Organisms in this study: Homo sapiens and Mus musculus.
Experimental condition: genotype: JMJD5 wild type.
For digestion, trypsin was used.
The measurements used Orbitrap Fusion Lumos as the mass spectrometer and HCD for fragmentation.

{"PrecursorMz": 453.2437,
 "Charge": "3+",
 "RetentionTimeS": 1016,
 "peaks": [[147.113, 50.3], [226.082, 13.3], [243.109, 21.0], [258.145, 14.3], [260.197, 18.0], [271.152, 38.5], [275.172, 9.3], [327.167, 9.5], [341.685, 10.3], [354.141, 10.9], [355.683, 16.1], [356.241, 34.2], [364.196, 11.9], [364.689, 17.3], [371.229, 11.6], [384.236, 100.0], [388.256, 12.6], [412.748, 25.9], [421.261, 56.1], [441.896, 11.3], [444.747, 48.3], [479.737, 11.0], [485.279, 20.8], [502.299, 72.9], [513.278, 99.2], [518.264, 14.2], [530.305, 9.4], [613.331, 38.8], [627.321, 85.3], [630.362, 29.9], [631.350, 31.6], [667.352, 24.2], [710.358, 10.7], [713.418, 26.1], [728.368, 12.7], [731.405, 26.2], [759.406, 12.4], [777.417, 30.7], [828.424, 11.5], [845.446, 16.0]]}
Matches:
  RNLENTQNQIK [99%]
PTMs: none
Chemical formula: C55H96N20O20
Theoretical neutral mass: 1356.7110 Da
Error: -1.3 ppm
Matched intensity: 64%
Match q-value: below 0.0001
From protein: Uveal autoantigen with coiled-coil domains and ankyrin repeats (UACA, Q9BZF9)
Species: Homo sapiens
Peak annotations:
  147.11 y1
  243.11 internal QN
  260.20 y2
  271.15 b2
  355.68 b6-H2O^2
  356.24 a3
  364.69 b6^2
  371.23 y3-NH3
  384.24 b3
  388.26 y3
  502.30 y4
  513.28 b4
  613.33 y5-NH3
  627.32 b5
  630.36 y5
  710.36 b6-H2O
  728.37 b6
  731.41 y6
  828.42 y7-NH3
  845.45 y7
Likely co-fragmented peptide: KM(ox)ELLQK (2+, m/z 453.26): y2 275.17, b4 518.26, b5 631.35, b6 759.41, y6 777.42